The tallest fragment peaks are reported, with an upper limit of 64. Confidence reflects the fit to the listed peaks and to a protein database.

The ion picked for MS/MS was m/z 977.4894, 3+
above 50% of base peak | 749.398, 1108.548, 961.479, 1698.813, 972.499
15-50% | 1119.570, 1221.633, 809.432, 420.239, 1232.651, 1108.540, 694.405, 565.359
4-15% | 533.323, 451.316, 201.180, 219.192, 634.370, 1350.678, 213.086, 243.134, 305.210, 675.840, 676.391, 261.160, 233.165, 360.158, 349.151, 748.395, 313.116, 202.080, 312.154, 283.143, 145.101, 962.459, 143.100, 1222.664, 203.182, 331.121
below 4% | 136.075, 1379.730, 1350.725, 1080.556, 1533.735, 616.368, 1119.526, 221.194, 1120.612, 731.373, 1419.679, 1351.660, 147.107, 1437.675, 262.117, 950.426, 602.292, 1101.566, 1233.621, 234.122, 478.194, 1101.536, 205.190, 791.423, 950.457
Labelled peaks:
y1 +K[iTRAQ8plex] 451.316
y2 +N 565.359
y3 +E 694.405
y4 +D 809.432
y5 +Y 972.499
y6 +F 1119.570
y7 +L 1232.651
y8 +F 1379.730
b1 +[iTRAQ8plex]-D 420.239
b2 +I 533.323
b3 +T 634.370
b4 +D 749.398
b6 +PD 961.479
b7 +F 1108.548
b8 +L 1221.633
b9 +E 1350.678
b12 +SNF 1698.813
y3-H2O 676.391
y4-H2O 791.423
y6-H2O 1101.566
b3-H2O 616.368
b10-H2O 1419.679
b11-H2O 1533.735
a7 1080.556
internal-SN 202.080
internal-DP 213.086
internal-FL-CO 233.165
internal-NF-CO 234.122
internal-LE 243.134
internal-FL 261.160
internal-NF 262.117
internal-SNF 349.151
internal-PDF 360.158
internal-ESNF 478.194
imm. Y 136.075
Possible identities:
1) [iTRAQ8plex]-DITDPDFLESNFLFYDENK[iTRAQ8plex] (99%)
Bonds covered: 16 of 18 | Observed mass: 2929.446 Da | Residues whose order the peaks leave open: P5-D6, S10-N11

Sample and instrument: The material is from Arachis hypogaea. Experimental condition: run type: fraction series; material: shell; extract: high-pH reversed-phase peptide fraction; itraq channels: mixed treatment conditions. The protease here was trypsin. Instrument | TripleTOF 5600.